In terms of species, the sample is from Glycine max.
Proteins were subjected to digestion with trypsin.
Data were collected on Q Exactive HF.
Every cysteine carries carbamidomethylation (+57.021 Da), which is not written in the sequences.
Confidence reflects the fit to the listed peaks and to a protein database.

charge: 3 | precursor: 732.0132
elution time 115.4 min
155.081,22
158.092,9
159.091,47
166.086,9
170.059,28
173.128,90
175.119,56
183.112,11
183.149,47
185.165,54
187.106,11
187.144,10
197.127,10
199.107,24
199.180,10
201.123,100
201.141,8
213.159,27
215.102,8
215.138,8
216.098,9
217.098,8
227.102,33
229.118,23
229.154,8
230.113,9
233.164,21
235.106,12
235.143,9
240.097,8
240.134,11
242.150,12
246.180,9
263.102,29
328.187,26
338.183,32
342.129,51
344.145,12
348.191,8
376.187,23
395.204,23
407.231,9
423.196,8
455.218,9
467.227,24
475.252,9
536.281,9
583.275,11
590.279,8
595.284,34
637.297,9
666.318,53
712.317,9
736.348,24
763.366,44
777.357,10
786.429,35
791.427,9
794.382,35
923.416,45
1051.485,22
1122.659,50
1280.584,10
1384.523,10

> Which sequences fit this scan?
FDIVDVPEDLQEQAQEYR (confident, 99%)

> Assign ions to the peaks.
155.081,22 unassigned
158.092,9 y1-NH3
159.091,47 unassigned
166.086,9 unassigned
170.059,28 unassigned
173.128,90 unassigned
175.119,56 y1
183.112,11 unassigned
183.149,47 unassigned
185.165,54 unassigned
187.106,11 unassigned
187.144,10 unassigned
197.127,10 unassigned
199.107,24 unassigned
199.180,10 unassigned
201.123,100 unassigned
201.141,8 unassigned
213.159,27 unassigned
215.102,8 unassigned
215.138,8 unassigned
216.098,9 unassigned
217.098,8 unassigned
227.102,33 unassigned
229.118,23 unassigned
229.154,8 unassigned
230.113,9 unassigned
233.164,21 unassigned
235.106,12 a2
235.143,9 unassigned
240.097,8 unassigned
240.134,11 unassigned
242.150,12 unassigned
246.180,9 unassigned
263.102,29 b2
328.187,26 internal DIV
338.183,32 y2
342.129,51 internal PED
344.145,12 unassigned
348.191,8 a3
376.187,23 b3
395.204,23 unassigned
407.231,9 unassigned
423.196,8 unassigned
455.218,9 unassigned
467.227,24 y3
475.252,9 b4
536.281,9 unassigned
583.275,11 internal PEDLQ
590.279,8 b5
595.284,34 y4
637.297,9 unassigned
666.318,53 y5
712.317,9 internal PEDLQE
736.348,24 unassigned
763.366,44 unassigned
777.357,10 y6-NH3
786.429,35 unassigned
791.427,9 unassigned
794.382,35 y6
923.416,45 y7
1051.485,22 y8
1122.659,50 unassigned
1280.584,10 unassigned
1384.523,10 unassigned

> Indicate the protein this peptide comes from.
Elongation factor G-2, chloroplastic (fusA2, I1K0K6), residues 278 to 295.